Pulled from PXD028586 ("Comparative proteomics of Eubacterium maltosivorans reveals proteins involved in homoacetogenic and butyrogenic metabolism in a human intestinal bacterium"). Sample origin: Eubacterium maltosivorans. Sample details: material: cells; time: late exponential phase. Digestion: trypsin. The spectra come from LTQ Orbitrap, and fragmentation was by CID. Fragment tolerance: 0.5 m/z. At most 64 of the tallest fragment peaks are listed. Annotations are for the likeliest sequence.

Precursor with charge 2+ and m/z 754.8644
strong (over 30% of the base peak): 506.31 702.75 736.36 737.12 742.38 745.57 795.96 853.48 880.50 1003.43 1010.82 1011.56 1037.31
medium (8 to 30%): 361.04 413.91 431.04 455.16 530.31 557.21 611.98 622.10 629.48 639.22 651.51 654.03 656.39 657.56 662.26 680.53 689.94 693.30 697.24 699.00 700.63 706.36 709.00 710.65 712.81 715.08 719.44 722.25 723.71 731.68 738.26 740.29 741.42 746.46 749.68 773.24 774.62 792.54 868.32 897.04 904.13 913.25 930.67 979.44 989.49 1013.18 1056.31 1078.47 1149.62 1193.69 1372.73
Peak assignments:
mz,ion
506.31,y4+
880.50,y7+ +MNE
979.44,y8+ +V
1078.47,y9+ +V
1149.62,y10+ +A
431.04,b5+
530.31,b6+ +V
629.48,b7+ +V
1003.43,b10+ +MNE
742.38,b8-H2O+
745.57,p-H2O++
Assignment: NASSAVVMNEPSFR
Probability: 99%
Calculated monoisotopic mass: 1507.7089 Da
Mass error: +3.5 ppm
Explained intensity: 27%
Bond coverage: 5 of 13
Observed mass: 1507.714 Da
Residues whose order the peaks leave open: N1-S4, M8-E10, P11-R14